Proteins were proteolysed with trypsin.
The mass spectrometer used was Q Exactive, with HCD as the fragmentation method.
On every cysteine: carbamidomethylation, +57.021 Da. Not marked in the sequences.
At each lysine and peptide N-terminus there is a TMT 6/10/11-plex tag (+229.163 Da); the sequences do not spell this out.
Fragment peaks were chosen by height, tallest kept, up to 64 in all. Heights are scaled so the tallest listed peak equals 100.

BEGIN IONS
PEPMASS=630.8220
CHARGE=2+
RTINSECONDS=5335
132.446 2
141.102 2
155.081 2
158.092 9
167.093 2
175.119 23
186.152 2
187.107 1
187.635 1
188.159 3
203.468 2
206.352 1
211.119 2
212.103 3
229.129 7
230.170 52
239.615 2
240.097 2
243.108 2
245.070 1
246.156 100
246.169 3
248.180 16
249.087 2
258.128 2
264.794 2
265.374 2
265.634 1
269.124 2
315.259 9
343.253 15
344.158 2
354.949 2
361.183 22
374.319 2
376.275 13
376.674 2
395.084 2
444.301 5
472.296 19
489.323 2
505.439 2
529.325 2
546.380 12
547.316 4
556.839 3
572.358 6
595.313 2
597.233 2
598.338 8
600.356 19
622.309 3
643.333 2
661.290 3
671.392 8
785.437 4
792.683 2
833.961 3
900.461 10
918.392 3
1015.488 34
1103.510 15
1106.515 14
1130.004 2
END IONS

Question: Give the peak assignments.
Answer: y1-NH3 = 158.092, y1 = 175.119, y2-NH3 = 229.129, intact tag = 230.170, y2 = 246.156, a1 = 315.259, b1 = 343.253, y3-NH3 = 344.158, y3 = 361.183, a2 = 444.301, b2 = 472.296, a3 = 572.358, b3 = 600.356, prec-NH3++ = 622.309, y6 = 661.290, b4 = 671.392, b5 = 785.437, b6 = 900.461, y8 = 918.392, b7 = 1015.488

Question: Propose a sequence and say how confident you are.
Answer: LEQANDDAR
How sure: secure

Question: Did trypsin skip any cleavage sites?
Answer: None.

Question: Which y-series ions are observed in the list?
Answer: y1, y2, y3, y6 and y8.

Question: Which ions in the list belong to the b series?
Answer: b1, b2, b3, b4, b5, b6 and b7.